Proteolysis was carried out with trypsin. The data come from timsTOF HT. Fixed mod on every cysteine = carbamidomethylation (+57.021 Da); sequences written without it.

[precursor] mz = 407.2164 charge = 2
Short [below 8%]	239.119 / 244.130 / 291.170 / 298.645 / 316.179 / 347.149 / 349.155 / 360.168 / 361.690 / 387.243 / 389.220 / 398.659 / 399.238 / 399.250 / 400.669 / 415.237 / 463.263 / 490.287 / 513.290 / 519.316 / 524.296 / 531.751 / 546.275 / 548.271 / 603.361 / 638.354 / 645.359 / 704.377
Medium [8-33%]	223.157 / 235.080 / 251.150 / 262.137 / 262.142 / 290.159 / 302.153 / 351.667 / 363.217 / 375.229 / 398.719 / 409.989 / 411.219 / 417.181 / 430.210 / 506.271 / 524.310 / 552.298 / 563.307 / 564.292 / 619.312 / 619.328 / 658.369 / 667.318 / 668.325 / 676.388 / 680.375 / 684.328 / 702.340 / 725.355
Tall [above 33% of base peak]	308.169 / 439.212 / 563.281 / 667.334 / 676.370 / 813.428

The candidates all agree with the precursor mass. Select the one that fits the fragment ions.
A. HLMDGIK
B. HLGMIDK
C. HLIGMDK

The answer is B.

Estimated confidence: 99%
Fragment matches: 223.157 -> a2, 244.130 -> y2-H2O, 251.150 -> b2, 262.142 -> y2, 290.159 -> b3-H2O, 302.153 -> int(LGM), 308.169 -> b3, 375.229 -> y3, 411.219 -> a4, 415.237 -> int(LGMI), 417.181 -> int(GMID), 439.212 -> b4, 506.271 -> y4, 552.298 -> b5, 563.281 -> y5, 658.369 -> y6-H2O, 667.318 -> b6, 676.370 -> y6, 813.428 -> precursor